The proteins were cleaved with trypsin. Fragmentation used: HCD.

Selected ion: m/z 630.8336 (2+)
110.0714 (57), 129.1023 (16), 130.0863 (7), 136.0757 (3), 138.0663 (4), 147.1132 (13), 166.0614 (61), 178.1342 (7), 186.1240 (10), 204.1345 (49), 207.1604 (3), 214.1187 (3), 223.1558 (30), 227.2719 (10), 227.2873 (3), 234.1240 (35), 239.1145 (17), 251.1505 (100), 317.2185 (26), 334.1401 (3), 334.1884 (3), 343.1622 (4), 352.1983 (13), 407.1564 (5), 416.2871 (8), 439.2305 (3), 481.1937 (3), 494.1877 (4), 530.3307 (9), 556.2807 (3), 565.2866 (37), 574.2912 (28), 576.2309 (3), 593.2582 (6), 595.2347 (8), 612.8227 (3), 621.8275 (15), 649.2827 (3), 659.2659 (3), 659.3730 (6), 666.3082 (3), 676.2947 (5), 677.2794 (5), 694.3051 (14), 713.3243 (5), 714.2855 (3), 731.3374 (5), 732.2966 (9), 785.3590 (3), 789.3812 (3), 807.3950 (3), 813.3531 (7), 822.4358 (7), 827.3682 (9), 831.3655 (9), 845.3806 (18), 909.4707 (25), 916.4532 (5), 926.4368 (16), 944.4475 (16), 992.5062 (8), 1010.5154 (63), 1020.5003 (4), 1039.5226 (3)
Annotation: 110.0714 (imm(H)), 129.1023 (y1-H2O+), 130.0863 (y1-NH3+), 136.0757 (imm(Y)), 147.1132 (y1+), 186.1240 (y2-H2O+), 204.1345 (y2+), 214.1187 (internal NV), 223.1558 (a2+), 239.1145 (internal HT), 251.1505 (b2+), 317.2185 (y3+), 334.1884 (b3-H2O+), 343.1622 (internal ENV), 352.1983 (b3+), 407.1564 (internal YEN), 416.2871 (y4+), 439.2305 (b4+), 481.1937 (internal TSYE), 494.1877 (internal SYEN), 530.3307 (y5+), 565.2866 (y10-H2O++), 574.2912 (y10++), 621.8275 (prec-H2O++), 659.3730 (y6+), 713.3243 (b6-H2O+), 731.3374 (b6+), 822.4358 (y7+), 827.3682 (b7-H2O+), 845.3806 (b7+), 909.4707 (y8+), 916.4532 (a8+), 926.4368 (b8-H2O+), 944.4475 (b8+), 992.5062 (y9-H2O+), 1010.5154 (y9+), 1039.5226 (b9-H2O+)
Proposed peptides: {"IHTSYENVLGK": "very high"}
Modifications: none
Calculated monoisotopic mass: 1259.6510 Da
Precursor error: +1.3 ppm
Intensity explained: 74%
Measured neutral mass: 1259.653 Da